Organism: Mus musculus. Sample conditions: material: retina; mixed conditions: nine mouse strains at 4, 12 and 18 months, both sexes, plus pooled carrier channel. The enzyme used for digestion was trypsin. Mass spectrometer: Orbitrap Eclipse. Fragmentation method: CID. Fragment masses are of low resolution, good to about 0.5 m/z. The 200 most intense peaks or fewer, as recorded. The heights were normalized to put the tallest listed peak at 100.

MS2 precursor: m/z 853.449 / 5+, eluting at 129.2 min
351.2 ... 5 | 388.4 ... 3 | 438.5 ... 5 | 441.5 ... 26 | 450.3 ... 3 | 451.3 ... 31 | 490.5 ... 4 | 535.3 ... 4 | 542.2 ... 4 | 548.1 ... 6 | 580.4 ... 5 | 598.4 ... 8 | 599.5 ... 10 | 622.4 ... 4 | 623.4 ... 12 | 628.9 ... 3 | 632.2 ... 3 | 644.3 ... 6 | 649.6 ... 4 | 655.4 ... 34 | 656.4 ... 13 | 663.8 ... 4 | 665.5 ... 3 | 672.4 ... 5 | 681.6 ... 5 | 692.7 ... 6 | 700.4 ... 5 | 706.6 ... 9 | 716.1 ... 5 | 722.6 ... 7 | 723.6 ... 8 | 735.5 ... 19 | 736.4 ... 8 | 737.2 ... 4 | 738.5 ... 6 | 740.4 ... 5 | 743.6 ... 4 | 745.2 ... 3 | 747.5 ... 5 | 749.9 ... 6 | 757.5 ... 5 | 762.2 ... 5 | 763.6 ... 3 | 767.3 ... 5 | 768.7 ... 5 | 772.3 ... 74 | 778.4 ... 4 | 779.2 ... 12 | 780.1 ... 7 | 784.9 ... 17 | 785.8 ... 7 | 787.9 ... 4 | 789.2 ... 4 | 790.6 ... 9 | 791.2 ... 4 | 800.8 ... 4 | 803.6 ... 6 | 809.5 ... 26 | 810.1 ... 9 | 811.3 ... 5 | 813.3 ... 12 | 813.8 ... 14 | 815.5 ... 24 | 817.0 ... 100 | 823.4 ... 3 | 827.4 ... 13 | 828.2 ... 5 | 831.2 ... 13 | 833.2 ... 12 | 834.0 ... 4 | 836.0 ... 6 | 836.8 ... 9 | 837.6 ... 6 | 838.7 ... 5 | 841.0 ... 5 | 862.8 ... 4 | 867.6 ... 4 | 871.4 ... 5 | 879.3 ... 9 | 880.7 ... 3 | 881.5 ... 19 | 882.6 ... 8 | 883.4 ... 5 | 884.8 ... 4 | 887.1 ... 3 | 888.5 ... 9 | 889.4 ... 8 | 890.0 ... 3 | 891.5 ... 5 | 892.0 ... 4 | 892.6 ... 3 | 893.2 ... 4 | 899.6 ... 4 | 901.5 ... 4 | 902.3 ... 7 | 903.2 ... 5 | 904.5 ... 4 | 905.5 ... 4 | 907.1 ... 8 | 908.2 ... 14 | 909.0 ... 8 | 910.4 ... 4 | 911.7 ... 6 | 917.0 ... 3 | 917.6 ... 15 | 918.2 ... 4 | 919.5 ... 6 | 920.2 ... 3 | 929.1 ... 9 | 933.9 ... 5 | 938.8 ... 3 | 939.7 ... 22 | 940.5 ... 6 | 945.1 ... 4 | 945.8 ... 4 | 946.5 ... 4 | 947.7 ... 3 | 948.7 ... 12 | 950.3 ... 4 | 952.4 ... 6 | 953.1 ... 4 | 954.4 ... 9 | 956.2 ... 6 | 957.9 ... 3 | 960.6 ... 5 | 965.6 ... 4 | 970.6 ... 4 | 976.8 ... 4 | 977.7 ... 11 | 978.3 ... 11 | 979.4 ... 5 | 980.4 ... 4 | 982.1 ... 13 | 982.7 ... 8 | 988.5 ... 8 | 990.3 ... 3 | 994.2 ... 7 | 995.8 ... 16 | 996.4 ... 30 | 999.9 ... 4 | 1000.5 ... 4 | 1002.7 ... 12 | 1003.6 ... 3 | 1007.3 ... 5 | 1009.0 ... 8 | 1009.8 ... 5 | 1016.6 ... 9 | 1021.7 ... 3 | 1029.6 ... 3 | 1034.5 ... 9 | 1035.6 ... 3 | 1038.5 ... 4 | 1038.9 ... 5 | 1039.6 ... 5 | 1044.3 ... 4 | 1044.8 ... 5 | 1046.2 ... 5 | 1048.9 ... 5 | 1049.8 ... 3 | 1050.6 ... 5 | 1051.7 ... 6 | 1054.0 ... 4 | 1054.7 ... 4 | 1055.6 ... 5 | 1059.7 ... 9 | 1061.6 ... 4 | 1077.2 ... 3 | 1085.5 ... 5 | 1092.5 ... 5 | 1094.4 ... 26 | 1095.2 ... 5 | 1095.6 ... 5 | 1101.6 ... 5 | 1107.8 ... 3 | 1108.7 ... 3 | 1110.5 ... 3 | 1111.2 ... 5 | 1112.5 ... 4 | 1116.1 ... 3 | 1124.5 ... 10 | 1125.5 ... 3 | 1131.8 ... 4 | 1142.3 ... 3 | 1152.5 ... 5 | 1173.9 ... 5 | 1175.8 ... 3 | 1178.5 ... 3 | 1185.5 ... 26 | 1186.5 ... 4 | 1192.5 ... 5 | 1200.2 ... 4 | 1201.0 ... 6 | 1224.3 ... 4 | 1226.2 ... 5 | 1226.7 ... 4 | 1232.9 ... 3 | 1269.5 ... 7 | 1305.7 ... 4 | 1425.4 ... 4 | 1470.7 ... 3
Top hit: [Acetyl]-AAPGPVSPEAPFDPSK[TMTpro]PPVIEGFSPTVYSNPEGFK[TMTpro] - very high
Mods: acetylation on the N-terminus, a TMTpro tag on K16 and a TMTpro tag on K35
Formula: C186[13C]14H298N40[15N]4O58
Theoretical neutral mass: 4262.2073 Da
Explained intensity: 24%
Bond coverage: 16 of 34
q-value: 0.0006
Organism: Mus musculus
Precursor neutral mass: 4262.209 Da
Stretches of unproven order: A1-V6, P8-A10, D13-K16, P18-I20, G22-F23, P25-V27, Y28-N30, P31-E32
Fragment assignments:
- 451.3: y1
- 598.4: y2
- 655.4: y3
- 881.5: y5
- 441.5: y5^2
- 623.4: y8^2
- 772.3: y11^2
- 815.5: y12^2
- 917.6: y14^2
- 982.1: y15^2
- 1185.5: y19^2
- 1034.5: y23^3
- 535.3: b6
- 622.4: b7
- 919.5: b10
- 1016.6: b11
- 996.4: b17^2
- 656.4: y3 iso1
- 882.6: y5 iso1